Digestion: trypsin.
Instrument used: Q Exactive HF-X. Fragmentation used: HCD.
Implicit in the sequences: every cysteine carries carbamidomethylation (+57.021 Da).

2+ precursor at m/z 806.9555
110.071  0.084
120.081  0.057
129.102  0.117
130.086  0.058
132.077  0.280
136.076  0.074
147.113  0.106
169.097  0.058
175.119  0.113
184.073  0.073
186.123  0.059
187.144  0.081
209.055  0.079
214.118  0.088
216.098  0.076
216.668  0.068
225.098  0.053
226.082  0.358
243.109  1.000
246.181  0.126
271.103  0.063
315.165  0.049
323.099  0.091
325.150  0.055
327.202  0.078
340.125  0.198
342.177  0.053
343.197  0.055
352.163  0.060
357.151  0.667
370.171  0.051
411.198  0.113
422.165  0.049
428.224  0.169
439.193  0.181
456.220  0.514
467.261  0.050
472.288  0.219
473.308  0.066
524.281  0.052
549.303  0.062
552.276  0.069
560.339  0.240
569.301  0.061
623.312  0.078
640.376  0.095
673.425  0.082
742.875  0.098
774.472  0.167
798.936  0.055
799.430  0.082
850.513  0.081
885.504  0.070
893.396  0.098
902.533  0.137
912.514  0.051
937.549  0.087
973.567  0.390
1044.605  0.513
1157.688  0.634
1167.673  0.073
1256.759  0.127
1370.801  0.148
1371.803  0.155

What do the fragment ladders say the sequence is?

The precursor's neutral mass is 1611.896 Da, given m/z 806.9555 and charge 2+.

y ions, from the C-terminus, starting at water plus a proton (19.018):
y1 147.113: +128.095 = K
y2 246.181: +99.068 = V
y4 473.308: +227.127 = a gap that could be A + R, or L/I + N, or Q + V
y5 560.339: +87.031 = S
y6 673.425: +113.086 = L/I
y7 774.472: +101.047 = T
y8 902.533: +128.061 = Q
y9 973.567: +71.034 = A
y10 1044.605: +71.038 = A
y11 1157.688: +113.083 = L/I
y12 1256.759: +99.071 = V
y13 1370.801: +114.042 = N
What remains between the final y ion and the whole peptide (MH+)? 242.10 = a gap that could be N + Q

b series, N-terminal residue first, counted from a proton (1.007):
b2 243.109: +242.102 = a gap that could be N + Q
b3 357.151: +114.042 = N
b4 456.220: +99.069 = V
b5 569.301: +113.081 = L/I

Sequence with mass gaps: <gap 242.102>NVLAAQTLS<gap 227.127>VK. Read L as L or I.

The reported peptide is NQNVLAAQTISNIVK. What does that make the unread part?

- NQ: calculated 242.102, observed 242.102
- NI: calculated 227.127, observed 227.127
The whole peptide comes to 1611.894 Da, against 1611.896 measured.

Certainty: very high, 99%
Fragment ions:
y1-H2O	129.102
y1-NH3	130.086
y1	147.113
int. NV-CO	186.123
int. NV	214.118
b2-H2O	225.098
b2-NH3	226.082
b2	243.109
y2	246.181
int. ISN	315.165
int. NVL	327.202
b3-NH3	340.125
int. QNV	342.177
int. QTI	343.197
b3	357.151
a4	428.224
b4-NH3	439.193
b4	456.220
y4	473.308
b5-NH3	552.276
y5	560.339
b5	569.301
b6-NH3	623.312
y6	673.425
y7	774.472
y8-NH3	885.504
y8	902.533
y9	973.567
y10	1044.605
y11	1157.688
y12	1256.759
y13	1370.801
y13 isotope	1371.803